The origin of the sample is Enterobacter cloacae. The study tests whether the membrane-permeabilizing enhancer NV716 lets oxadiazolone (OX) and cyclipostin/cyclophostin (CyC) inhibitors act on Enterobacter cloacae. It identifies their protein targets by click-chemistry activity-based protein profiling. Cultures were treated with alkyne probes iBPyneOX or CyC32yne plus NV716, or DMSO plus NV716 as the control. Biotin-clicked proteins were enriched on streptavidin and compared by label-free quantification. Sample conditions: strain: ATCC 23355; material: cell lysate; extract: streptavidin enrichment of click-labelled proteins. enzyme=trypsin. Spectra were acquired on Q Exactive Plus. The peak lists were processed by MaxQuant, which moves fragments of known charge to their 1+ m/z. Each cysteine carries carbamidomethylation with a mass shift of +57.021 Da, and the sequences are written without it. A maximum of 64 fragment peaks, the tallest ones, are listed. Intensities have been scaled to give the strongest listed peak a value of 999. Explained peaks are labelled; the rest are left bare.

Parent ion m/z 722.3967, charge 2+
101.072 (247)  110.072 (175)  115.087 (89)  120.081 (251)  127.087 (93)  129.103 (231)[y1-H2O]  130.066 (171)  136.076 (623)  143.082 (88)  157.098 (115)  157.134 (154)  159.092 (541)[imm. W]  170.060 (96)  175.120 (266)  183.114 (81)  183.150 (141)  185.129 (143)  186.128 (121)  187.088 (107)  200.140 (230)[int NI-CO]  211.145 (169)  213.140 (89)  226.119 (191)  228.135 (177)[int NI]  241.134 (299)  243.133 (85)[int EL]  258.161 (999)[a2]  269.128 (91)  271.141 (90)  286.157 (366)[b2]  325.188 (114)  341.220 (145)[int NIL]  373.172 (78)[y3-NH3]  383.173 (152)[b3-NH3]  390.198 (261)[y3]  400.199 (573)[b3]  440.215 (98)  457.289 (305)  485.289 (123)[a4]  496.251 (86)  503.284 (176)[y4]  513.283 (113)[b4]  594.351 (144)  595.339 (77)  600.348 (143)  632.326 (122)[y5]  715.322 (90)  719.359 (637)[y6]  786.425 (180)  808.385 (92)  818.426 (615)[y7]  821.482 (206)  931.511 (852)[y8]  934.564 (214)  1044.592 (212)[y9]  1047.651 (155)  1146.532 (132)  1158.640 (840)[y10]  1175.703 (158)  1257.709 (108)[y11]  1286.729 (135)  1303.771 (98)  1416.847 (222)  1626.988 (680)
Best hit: WVNILVSELNEK
Est. probability: 99%
Close rivals: n/a
Elemental formula: C66H106N16O20
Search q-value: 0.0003
Protein match: DNA gyrase subunit B (gyrB, A0A7H8UAZ0)
Neutral mass: 1442.779 Da
Residues the ladder does not order: N10-K12